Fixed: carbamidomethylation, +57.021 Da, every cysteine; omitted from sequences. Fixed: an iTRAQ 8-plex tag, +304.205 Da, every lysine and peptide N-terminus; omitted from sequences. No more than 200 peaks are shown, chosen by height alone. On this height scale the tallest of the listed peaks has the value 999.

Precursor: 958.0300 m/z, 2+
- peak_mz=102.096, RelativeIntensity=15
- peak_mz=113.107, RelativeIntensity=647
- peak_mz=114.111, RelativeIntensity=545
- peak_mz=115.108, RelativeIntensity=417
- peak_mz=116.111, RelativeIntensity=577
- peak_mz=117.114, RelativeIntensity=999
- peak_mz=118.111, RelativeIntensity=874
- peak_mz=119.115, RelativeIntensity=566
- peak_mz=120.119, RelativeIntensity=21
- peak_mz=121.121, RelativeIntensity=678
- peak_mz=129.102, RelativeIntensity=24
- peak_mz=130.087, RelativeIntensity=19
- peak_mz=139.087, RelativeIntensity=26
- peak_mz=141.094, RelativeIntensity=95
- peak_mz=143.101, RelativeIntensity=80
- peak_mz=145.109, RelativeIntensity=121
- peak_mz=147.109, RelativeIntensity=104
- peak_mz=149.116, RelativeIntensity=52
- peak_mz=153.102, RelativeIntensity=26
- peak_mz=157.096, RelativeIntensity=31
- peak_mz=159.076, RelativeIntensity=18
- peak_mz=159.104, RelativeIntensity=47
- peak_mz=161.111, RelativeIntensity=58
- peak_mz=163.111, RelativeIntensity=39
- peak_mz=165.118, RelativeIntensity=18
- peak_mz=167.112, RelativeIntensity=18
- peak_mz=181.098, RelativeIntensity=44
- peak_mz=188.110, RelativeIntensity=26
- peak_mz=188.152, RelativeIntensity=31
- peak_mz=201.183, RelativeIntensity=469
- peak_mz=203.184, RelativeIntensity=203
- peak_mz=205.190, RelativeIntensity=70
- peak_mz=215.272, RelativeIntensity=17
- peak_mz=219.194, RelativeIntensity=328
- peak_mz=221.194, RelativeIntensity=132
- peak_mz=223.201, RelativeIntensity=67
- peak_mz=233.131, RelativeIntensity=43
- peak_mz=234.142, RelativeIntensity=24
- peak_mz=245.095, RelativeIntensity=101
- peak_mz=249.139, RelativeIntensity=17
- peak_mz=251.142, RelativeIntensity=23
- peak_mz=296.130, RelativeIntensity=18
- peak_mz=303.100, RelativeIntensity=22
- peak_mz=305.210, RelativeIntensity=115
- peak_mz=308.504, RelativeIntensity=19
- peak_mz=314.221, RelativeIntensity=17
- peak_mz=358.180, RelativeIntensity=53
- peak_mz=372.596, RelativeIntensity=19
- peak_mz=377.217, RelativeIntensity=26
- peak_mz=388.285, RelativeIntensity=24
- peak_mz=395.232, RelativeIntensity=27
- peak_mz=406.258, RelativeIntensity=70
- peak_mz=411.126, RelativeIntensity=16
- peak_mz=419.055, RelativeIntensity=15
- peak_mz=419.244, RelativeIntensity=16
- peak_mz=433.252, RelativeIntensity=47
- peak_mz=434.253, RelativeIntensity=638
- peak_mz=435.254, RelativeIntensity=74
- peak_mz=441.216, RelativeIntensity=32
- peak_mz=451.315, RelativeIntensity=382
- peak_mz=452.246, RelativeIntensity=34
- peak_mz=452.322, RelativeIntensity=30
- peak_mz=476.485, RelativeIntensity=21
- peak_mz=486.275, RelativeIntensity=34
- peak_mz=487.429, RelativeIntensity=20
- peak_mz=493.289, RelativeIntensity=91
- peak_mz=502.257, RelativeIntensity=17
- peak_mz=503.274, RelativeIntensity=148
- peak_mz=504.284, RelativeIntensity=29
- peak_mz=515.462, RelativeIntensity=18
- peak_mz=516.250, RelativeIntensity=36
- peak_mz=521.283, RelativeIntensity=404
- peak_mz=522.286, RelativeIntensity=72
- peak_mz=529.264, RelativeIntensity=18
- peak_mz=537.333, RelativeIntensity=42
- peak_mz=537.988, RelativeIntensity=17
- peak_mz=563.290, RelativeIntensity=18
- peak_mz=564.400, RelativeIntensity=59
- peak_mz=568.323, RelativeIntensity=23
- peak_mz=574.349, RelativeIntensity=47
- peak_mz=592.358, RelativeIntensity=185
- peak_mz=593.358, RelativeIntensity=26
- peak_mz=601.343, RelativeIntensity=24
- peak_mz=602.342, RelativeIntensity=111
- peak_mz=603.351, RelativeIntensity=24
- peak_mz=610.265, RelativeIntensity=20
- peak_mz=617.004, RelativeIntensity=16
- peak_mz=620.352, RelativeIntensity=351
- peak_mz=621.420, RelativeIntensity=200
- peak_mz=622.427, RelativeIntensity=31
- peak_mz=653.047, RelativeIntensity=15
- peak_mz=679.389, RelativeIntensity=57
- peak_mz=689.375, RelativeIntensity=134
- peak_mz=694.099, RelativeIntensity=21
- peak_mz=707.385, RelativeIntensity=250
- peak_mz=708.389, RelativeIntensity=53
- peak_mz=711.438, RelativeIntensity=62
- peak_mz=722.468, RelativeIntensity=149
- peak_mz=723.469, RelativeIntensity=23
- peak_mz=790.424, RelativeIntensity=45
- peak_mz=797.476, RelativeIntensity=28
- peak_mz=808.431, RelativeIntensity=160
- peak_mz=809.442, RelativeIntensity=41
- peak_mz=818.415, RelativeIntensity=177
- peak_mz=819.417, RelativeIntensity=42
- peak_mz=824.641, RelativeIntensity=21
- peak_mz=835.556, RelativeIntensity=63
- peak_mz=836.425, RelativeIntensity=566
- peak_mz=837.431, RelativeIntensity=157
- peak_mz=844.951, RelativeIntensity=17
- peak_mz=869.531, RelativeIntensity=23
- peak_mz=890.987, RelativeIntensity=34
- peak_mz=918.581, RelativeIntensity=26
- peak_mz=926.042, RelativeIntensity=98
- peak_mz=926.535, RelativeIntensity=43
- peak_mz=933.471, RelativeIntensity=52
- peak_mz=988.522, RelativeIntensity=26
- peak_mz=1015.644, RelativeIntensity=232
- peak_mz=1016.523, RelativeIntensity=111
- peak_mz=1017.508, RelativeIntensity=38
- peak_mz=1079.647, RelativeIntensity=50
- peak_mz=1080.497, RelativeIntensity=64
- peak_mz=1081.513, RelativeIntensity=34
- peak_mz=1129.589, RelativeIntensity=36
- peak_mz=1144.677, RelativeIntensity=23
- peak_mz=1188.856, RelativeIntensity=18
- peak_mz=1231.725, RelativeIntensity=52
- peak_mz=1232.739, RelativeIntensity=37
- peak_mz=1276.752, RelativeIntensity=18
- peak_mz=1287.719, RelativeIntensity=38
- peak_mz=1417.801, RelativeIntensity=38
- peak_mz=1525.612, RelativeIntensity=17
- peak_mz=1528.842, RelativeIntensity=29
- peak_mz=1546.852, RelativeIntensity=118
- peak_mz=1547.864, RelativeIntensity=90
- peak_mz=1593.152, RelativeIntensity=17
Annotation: 113.107 [reporter ion]; 114.111 [reporter ion]; 115.108 [reporter ion]; 116.111 [reporter ion]; 117.114 [reporter ion]; 118.111 [reporter ion]; 119.115 [reporter ion]; 120.119 [reporter ion]; 121.121 [reporter ion]; 159.076 [internal-TG]; 245.095 [internal-PM[Oxidation]]; 305.210 [whole tag]; 358.180 [internal-PM[Oxidation]L]; 406.258 [a1]; 434.253 [b1]; 435.254 [b1 M+1]; 451.315 [y1]; 452.322 [y1 M+1]; 493.289 [a2]; 503.274 [b2-H2O]; 521.283 [b2]; 522.286 [b2 M+1]; 564.400 [y2]; 592.358 [a3]; 593.358 [a3 M+1]; 602.342 [b3-H2O]; 603.351 [b3-H2O M+1]; 620.352 [b3]; 621.420 [y3]; 622.427 [y3 M+1]; 679.389 [a4]; 689.375 [b4-H2O]; 707.385 [b4]; 708.389 [b4 M+1]; 722.468 [y4]; 723.469 [y4 M+1]; 808.431 [a5]; 818.415 [b5-H2O]; 819.417 [b5-H2O M+1]; 835.556 [y5]; 836.425 [b5]; 837.431 [b5 M+1]; 918.581 [y6-CH4SO]; 933.471 [b6]; 1015.644 [y7-CH4SO]; 1079.647 [y7]; 1144.677 [y8-CH4SO]
Peptide candidates:
#1 ESVSEPM[Oxidation]LTGLK (confidence 99%)
Formula: C69[13C]14H143N19[15N]2O27S | Calculated monoisotopic mass: 1914.0593 Da | Precursor error: -7.3 ppm | Share of listed intensity explained: 72% | Cleavages seen: 11 of 11 | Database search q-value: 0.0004

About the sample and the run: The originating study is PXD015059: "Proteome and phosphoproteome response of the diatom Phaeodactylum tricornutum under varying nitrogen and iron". Sample organism: Phaeodactylum tricornutum. The sample: material: cells. Proteolytic enzyme: trypsin. The mass spectrometer used for acquisition was LTQ Orbitrap Velos.